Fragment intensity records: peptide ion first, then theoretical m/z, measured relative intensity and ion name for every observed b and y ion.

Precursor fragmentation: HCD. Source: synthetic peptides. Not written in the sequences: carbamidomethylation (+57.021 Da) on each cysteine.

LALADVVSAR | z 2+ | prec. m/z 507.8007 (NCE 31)
picco 175.119: 52 "y1"
picco 185.128: 764 "b2"
picco 246.156: 26 "y2"
picco 266.166: 3 "y5++"
picco 298.213: 213 "b3"
picco 333.188: 141 "y3"
picco 369.250: 32 "b4"
picco 415.740: 39 "y8++"
picco 432.257: 334 "y4"
picco 451.259: 8 "y9++"
picco 484.277: 28 "b5"
picco 531.325: 350 "y5"
picco 583.345: 13 "b6"
picco 646.352: 837 "y6"
picco 717.389: 1000 "y7"
picco 830.473: 776 "y8"
picco 901.510: 281 "y9"

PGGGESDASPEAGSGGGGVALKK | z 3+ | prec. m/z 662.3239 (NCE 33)
picco 147.113: 221 "y1"
picco 155.081: 172 "b2"
picco 212.103: 111 "b3"
picco 269.124: 132 "b4"
picco 275.208: 339 "y2"
picco 308.213: 22 "y6++"
picco 336.724: 58 "y7++"
picco 365.235: 146 "y8++"
picco 388.292: 183 "y3"
picco 393.745: 381 "y9++"
picco 398.167: 463 "b5"
picco 437.261: 405 "y10++"
picco 459.329: 286 "y4"
picco 465.772: 378 "y11++"
picco 485.199: 224 "b6"
picco 501.291: 370 "y12++"
picco 558.397: 49 "y5"
picco 565.812: 34 "y13++"
picco 600.226: 516 "b7"
picco 614.338: 1000 "y14++"
picco 615.419: 61 "y6"
picco 657.854: 123 "y15++"
picco 671.263: 362 "b8"
picco 672.440: 169 "y7"
picco 693.373: 41 "y16++"
picco 729.462: 332 "y8"
picco 750.886: 22 "y17++"
picco 758.295: 971 "b9"
picco 786.483: 642 "y9"
picco 794.402: 77 "y18++"
picco 858.924: 10 "y19++"
picco 873.515: 335 "y10"
picco 915.945: 61 "y21++"
picco 930.537: 730 "y11"
picco 944.456: 112 "y22++"
picco 984.391: 396 "b11"
picco 1001.574: 417 "y12"
picco 1055.428: 57 "b12"
picco 1112.449: 46 "b13"
picco 1130.616: 110 "y13"
picco 1199.481: 11 "b14"
picco 1227.669: 183 "y14"
picco 1314.701: 25 "y15"
picco 1385.738: 10 "y16"
picco 1427.567: 12 "b18"

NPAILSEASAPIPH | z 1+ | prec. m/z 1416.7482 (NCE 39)
picco 156.077: 335 "y1"
picco 212.103: 698 "b2"
picco 253.130: 1000 "y2"
picco 283.140: 715 "b3"
picco 366.214: 24 "y3"
picco 396.224: 421 "b4"
picco 463.266: 51 "y4"
picco 509.308: 141 "b5"
picco 534.303: 32 "y5"
picco 596.340: 47 "b6"
picco 725.383: 19 "b7"
picco 796.420: 36 "b8"

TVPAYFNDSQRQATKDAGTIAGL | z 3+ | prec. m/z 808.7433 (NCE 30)
picco 132.102: 441 "y1"
picco 189.123: 736 "y2"
picco 201.123: 591 "b2"
picco 260.160: 302 "y3"
picco 298.176: 47 "b3"
picco 373.245: 59 "y4"
picco 474.292: 32 "y5"
picco 602.351: 45 "y7"
picco 640.307: 155 "b11++"
picco 704.336: 53 "b12++"
picco 717.378: 64 "y8"
picco 758.908: 155 "y15++"
picco 816.421: 47 "y16++"
picco 845.473: 51 "y9"
picco 873.442: 213 "y17++"
picco 911.940: 47 "b16++"
picco 946.520: 70 "y10"
picco 946.977: 385 "y18++"
picco 947.458: 414 "b17++"
picco 1017.557: 52 "y11"
picco 1028.508: 630 "y19++"
picco 1064.027: 343 "y20++"
picco 1112.553: 1000 "y21++"
picco 1279.607: 82 "b11"

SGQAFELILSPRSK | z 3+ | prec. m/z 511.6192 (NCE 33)
picco 145.061: 418 "b2"
picco 147.113: 39 "y1"
picco 234.145: 13 "y2"
picco 244.153: 45 "y4++"
picco 273.119: 292 "b3"
picco 287.669: 94 "y5++"
picco 344.156: 117 "b4"
picco 344.211: 128 "y6++"
picco 390.246: 13 "y3"
picco 400.753: 97 "y7++"
picco 457.295: 151 "y8++"
picco 487.299: 459 "y4"
picco 491.225: 28 "b5"
picco 521.816: 122 "y9++"
picco 574.331: 926 "y5"
picco 595.351: 178 "y10++"
picco 620.267: 59 "b6"
picco 630.869: 238 "y11++"
picco 687.415: 1000 "y6"
picco 694.898: 38 "y12++"
picco 723.409: 39 "y13++"
picco 733.352: 59 "b7"
picco 800.499: 331 "y7"
picco 846.436: 13 "b8"
picco 913.583: 151 "y8"
picco 1042.625: 78 "y9"
picco 1189.694: 28 "y10"
picco 1260.731: 9 "y11"

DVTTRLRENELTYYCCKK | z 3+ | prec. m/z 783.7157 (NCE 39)
picco 147.113: 1000 "y1"
picco 215.103: 381 "b2"
picco 275.208: 456 "y2"
picco 298.138: 175 "y4++"
picco 316.150: 88 "b3"
picco 421.746: 122 "b7++"
picco 435.238: 306 "y3"
picco 486.267: 104 "b8++"
picco 543.289: 122 "b9++"
picco 573.299: 108 "b5"
picco 595.269: 167 "y4"
picco 607.810: 635 "b10++"
picco 664.352: 305 "b11++"
picco 714.876: 709 "b12++"
picco 758.332: 160 "y5"
picco 796.407: 713 "b13++"
picco 877.939: 395 "b14++"
picco 957.954: 176 "b15++"
picco 966.975: 208 "y14++"

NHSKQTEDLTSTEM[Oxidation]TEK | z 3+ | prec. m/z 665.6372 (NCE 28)
picco 147.113: 43 "y1"
picco 252.109: 373 "b2"
picco 339.141: 29 "b3"
picco 348.675: 39 "b6++"
picco 377.203: 43 "y3"
picco 413.196: 158 "b7++"
picco 421.184: 26 "y7++"
picco 467.236: 32 "b4"
picco 470.710: 657 "b8++"
picco 471.708: 141 "y8++"
picco 524.238: 93 "y4"
picco 527.252: 532 "b9++"
picco 528.250: 82 "y9++"
picco 577.775: 350 "b10++"
picco 595.295: 72 "b5"
picco 621.291: 89 "b11++"
picco 653.281: 198 "y5"
picco 736.337: 33 "b13++"
picco 754.329: 395 "y6"
picco 825.385: 86 "b7"
picco 841.361: 1000 "y7"
picco 860.378: 28 "b15++"
picco 872.401: 272 "y15++"
picco 940.412: 132 "b8"
picco 942.408: 982 "y8"
picco 1053.496: 125 "b9"
picco 1055.493: 258 "y9"
picco 1154.544: 33 "b10"
picco 1170.519: 171 "y10"
picco 1299.562: 28 "y11"

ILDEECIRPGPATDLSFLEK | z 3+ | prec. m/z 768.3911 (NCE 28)
picco 147.113: 62 "y1"
picco 227.175: 246 "b2"
picco 276.155: 43 "y2"
picco 342.202: 91 "b3"
picco 389.239: 30 "y3"
picco 471.245: 29 "b4"
picco 515.255: 21 "b8++"
picco 536.308: 15 "y4"
picco 560.798: 26 "y10++"
picco 600.288: 14 "b5"
picco 623.340: 21 "y5"
picco 637.835: 50 "y12++"
picco 676.337: 12 "b12++"
picco 715.886: 124 "y13++"
picco 736.424: 44 "y6"
picco 772.428: 79 "y14++"
picco 852.443: 210 "y15++"
picco 916.964: 165 "y16++"
picco 952.499: 43 "y8"
picco 981.485: 177 "y17++"
picco 1023.536: 21 "y9"
picco 1029.503: 36 "b8"
picco 1038.999: 1000 "y18++"
picco 1095.541: 259 "y19++"
picco 1274.663: 43 "y12"

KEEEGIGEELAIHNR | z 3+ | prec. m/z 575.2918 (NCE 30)
picco 175.119: 245 "y1"
picco 213.614: 167 "y3++"
picco 258.145: 93 "b2"
picco 270.156: 185 "y4++"
picco 289.162: 178 "y2"
picco 305.675: 189 "y5++"
picco 362.217: 222 "y6++"
picco 387.187: 50 "b3"
picco 426.221: 652 "y3"
picco 426.738: 92 "y7++"
picco 491.259: 61 "y8++"
picco 501.225: 118 "b9++"
picco 519.770: 412 "y9++"
picco 539.305: 633 "y4"
picco 557.767: 76 "b10++"
picco 573.251: 110 "b5"
picco 593.285: 53 "b11++"
picco 604.823: 160 "y11++"
picco 610.342: 1000 "y5"
picco 686.336: 285 "b6"
picco 723.426: 300 "y6"
picco 733.865: 141 "y13++"
picco 743.357: 134 "b7"
picco 798.387: 223 "y14++"
picco 852.469: 164 "y7"
picco 872.400: 173 "b8"
picco 981.511: 54 "y8"
picco 1001.442: 408 "b9"
picco 1038.533: 176 "y9"
picco 1114.526: 74 "b10"
picco 1185.563: 87 "b11"
picco 1298.647: 62 "b12"